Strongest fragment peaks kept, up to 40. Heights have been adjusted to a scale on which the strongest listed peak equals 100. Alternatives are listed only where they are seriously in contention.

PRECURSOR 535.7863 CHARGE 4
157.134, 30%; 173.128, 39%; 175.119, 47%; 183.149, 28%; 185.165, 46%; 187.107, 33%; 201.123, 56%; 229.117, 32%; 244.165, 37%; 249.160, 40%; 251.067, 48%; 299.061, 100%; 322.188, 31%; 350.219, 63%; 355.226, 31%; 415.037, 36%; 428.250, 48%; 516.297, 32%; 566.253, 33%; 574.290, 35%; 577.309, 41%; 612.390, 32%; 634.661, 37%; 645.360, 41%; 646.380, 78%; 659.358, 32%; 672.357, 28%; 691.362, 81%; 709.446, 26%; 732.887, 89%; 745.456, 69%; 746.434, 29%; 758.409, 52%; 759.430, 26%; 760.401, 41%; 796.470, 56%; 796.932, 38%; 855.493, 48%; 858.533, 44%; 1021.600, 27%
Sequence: VLHPSPETEEYLVEEIKK, probability 90%
Modified residues: none
Elemental formula: C97H154N22O32
Monoisotopic mass: 2139.1100 Da
Precursor error: +2.9 ppm
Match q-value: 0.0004
Neutral mass: 2139.116 Da
Marked peaks: {"y5": 646.380, "y6": 745.456, "b3": 350.219, "a2": 185.165, "y7": 858.533, "b7": 760.401, "b5-H2O": 516.297, "y8": 1021.600}

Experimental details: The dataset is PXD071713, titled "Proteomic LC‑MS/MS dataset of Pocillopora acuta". The specimen is from Pocillopora acuta. Conditions of this sample: material: whole larvae (pool of 10); time: planula larva. Proteolysis was carried out with trypsin. Acquisition: HCD on Q Exactive HF.